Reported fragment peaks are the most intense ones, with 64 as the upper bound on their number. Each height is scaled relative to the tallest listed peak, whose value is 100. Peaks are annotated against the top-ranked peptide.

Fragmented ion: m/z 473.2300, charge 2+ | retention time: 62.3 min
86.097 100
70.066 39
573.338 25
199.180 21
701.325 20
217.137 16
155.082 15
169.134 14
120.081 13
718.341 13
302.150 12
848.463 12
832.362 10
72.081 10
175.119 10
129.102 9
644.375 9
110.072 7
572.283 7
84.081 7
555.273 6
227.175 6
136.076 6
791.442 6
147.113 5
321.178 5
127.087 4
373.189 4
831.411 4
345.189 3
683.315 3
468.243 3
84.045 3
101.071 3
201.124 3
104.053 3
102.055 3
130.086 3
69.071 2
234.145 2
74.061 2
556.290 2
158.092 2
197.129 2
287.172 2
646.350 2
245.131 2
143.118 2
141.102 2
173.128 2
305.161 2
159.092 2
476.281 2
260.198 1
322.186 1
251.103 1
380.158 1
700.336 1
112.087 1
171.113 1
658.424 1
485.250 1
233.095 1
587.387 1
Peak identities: 175.119 y1; 322.186 y2; 485.250 y3; 572.283 y4; 701.325 y5; 832.362 y6; 245.131 b2; 158.092 y1-17; 305.161 y2-17; 683.315 y5-18; 217.137 a2; 251.103 internal-SY; 84.045 imm E-18; 86.097 imm L/I; 102.055 imm E; 104.053 imm M; 112.087 imm R-17; 120.081 imm F; 136.076 imm Y
Call: IMESYFR, probability 0.99
Mods: none; Elemental formula: C43H64N10O12S; Monoisotopic mass: 944.4426 Da; Precursor error: +3.0 ppm; Bonds covered: 6 of 6; Protein match: Prolyl 3-hydroxylase 1 (P3H1, Q32P28); Location: 548-554; Protein's organism: Homo sapiens; Residues the ladder does not order: none

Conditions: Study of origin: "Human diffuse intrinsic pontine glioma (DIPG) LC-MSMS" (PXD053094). Taxon: Homo sapiens. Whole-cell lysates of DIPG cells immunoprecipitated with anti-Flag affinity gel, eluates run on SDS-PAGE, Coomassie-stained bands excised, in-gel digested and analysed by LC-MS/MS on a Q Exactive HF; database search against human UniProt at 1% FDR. The peptides come from proteins digested with trypsin. The fragmentation method was HCD, and the measurements were made on Q Exactive HF.